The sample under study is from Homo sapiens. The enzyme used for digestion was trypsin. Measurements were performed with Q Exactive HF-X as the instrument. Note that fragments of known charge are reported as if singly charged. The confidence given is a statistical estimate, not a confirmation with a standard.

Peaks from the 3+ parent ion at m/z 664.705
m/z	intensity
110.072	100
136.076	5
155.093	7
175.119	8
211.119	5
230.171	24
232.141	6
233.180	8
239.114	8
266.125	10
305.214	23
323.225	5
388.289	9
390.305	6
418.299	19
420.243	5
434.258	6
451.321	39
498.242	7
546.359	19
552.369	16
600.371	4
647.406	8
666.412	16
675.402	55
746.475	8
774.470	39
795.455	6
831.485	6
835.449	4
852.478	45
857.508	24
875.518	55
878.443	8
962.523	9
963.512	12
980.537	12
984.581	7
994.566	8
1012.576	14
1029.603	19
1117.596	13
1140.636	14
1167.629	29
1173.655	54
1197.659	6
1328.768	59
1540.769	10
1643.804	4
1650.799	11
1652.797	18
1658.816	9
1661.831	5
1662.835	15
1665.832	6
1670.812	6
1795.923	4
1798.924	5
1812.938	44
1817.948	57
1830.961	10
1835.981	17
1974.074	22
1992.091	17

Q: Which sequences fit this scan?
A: (+304.21)-LQEVTHQGENTK(+304.21), probability 99%

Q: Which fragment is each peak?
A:
m/z 110.07: H immonium
m/z 875.52: b5
m/z 675.40: b3
m/z 852.48: y5
m/z 774.47: b4
m/z 451.32: y1
m/z 857.51: b5-H2O
m/z 305.21: intact tag
m/z 546.36: b2
m/z 418.30: b1
m/z 552.37: y2
m/z 666.41: y3
m/z 1012.58: b6
m/z 1140.64: b7
m/z 1117.60: y7
m/z 963.51: y6-NH3
m/z 980.54: y6
m/z 266.13: internal HQ
m/z 962.52: y6-H2O
m/z 239.11: internal TH
m/z 647.41: a3
m/z 994.57: b6-H2O
m/z 746.48: a4
m/z 984.58: a6
m/z 1197.66: b8
m/z 390.31: a1
m/z 795.46: y4
m/z 211.12: internal TH-CO
m/z 835.45: y5-NH3

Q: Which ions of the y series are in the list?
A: y1, y2, y3, y4, y5, y6 and y7.

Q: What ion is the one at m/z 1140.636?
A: The ion observed at m/z 1140.636 is b7. It represents the first 7 residues (LQEVTHQ), charge 1+.